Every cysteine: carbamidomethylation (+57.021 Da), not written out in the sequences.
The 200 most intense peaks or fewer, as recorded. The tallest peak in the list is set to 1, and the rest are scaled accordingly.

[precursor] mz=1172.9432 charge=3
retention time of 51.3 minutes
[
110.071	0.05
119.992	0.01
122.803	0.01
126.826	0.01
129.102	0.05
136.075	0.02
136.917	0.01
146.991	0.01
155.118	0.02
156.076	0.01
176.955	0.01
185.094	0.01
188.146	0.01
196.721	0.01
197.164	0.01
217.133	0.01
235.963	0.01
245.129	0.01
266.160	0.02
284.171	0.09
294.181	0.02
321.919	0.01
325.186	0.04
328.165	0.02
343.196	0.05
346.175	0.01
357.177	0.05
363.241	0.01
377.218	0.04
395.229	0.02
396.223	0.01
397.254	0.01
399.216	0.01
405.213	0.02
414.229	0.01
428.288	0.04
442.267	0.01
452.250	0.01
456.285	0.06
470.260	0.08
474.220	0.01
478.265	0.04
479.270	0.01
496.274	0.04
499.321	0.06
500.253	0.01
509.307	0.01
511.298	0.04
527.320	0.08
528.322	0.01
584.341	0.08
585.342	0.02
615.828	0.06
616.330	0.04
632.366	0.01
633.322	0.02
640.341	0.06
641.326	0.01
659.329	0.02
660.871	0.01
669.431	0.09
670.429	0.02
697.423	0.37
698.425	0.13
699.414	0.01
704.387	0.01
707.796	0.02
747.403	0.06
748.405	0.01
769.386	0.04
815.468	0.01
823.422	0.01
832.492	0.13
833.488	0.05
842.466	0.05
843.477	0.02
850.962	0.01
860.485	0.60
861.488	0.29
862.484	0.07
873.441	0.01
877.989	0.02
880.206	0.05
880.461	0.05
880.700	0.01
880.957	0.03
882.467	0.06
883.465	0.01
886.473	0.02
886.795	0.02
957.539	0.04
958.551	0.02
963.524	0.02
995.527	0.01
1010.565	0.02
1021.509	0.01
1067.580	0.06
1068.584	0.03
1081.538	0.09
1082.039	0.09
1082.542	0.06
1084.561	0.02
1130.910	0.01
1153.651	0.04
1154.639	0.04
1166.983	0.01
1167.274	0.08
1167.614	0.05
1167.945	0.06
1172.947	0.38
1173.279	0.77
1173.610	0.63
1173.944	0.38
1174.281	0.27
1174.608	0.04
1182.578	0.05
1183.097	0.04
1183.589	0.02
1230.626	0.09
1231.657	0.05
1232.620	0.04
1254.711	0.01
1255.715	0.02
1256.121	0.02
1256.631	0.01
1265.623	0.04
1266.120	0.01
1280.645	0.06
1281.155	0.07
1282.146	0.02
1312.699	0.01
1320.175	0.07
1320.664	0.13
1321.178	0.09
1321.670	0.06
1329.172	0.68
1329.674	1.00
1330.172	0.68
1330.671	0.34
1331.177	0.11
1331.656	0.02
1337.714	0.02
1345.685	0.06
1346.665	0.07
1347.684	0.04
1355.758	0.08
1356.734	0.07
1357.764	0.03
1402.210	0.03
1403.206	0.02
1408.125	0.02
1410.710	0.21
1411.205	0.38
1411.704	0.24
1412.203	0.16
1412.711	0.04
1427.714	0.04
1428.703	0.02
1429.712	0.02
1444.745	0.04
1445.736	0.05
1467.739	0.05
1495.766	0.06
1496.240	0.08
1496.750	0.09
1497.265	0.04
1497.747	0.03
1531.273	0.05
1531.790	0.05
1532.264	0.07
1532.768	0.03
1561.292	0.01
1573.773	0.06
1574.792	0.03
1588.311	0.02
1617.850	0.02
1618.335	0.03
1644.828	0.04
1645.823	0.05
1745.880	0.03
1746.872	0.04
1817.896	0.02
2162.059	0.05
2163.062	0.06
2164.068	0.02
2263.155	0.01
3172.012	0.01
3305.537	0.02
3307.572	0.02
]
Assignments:
284.171,y2 +HK
397.254,y3 +L
511.298,y4 +N
640.341,y5 +E
769.386,y6 +E
882.467,y7 +L
1010.565,y8 +K
1067.580,y9 +G
1230.626,y10 +Y
615.828,y10(2+)
1345.685,y11 +D
1444.745,y12 +V
1573.773,y13 +E
1644.828,y14 +A
1745.880,y15 +T
873.441,y15(2+)
2162.059,y19
1081.538,y19(2+)
2263.155,y20 +T
1182.578,y21(2+) +T
1280.645,y23(2+) +PV
1329.172,y24(2+) +P
1410.710,y25(2+) +Y
1495.766,y27(2+) +GI
1531.273,y28(2+) +A
343.196,b3 +KVD
456.285,b4 +I
527.320,b5 +A
584.341,b6 +G
697.423,b7 +I
860.485,b8 +Y
957.539,b9 +P
1153.651,b11 +PV
1254.711,b12 +T
1355.758,b13 +T
850.962,b16(2+) +PFT
886.473,b17(2+) +A
129.102,y1-H2O
266.160,y2-H2O
1427.714,y12-NH3
1320.175,y24-H2O(2+)
1402.210,y25-NH3(2+)
325.186,b3-H2O
509.307,b5-H2O
842.466,b8-H2O
470.260,b9-H2O(2+)
963.524,b19-H2O(2+)
428.288,a4
499.321,a5
669.431,a7
832.492,a8
1167.274,parent-NH3(3+)
1172.947,parent(3+)
217.133,int. PF-CO
245.129,int. PF
294.181,int. PPV
328.165,int. TPF-H2O
346.175,int. TPF
357.177,int. ENL
395.229,int. PPVT
405.213,int. AGIY
496.274,int. PPVTT
110.071,immonium H
136.075,immonium Y
528.322,b5 M+1
585.342,b6 M+1
616.330,y10(2+) M+1
670.429,a7 M+1
698.425,b7 M+1
833.488,a8 M+1
843.477,b8-H2O M+1
861.488,b8 M+1
862.484,b8 M+2
883.465,y7 M+1
1068.584,y9 M+1
1082.039,y19(2+) M+1
1082.542,y19(2+) M+2
1167.614,parent-NH3(3+) M+1
1167.945,parent-NH3(3+) M+2
1173.279,parent(3+) M+1
1173.610,parent(3+) M+2
1173.944,parent(3+) M+3
1255.715,b12 M+1
1281.155,y23(2+) M+1
1329.674,y24(2+) M+1
1330.172,y24(2+) M+2
1330.671,y24(2+) M+3
1411.205,y25(2+) M+1
1411.704,y25(2+) M+2
1412.203,y25(2+) M+3
1645.823,y14 M+1
1746.872,y15 M+1
2163.062,y19 M+1
2164.068,y19 M+2
Best hit: KVDIAGIYPPVTTPFTATAEVDYGKLEENLHK (99%)
Modifications: none | Elemental formula: C161H250N38O50 | Calculated monoisotopic mass: 3515.8188 Da | Source protein: 4-hydroxy-2-oxoglutarate aldolase, mitochondrial (HOGA1, Q86XE5) | Position in protein: 32-63 | Measured neutral mass: 3515.808 Da

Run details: Species sampled: Homo sapiens. Digested with trypsin. Fragmentation method: HCD.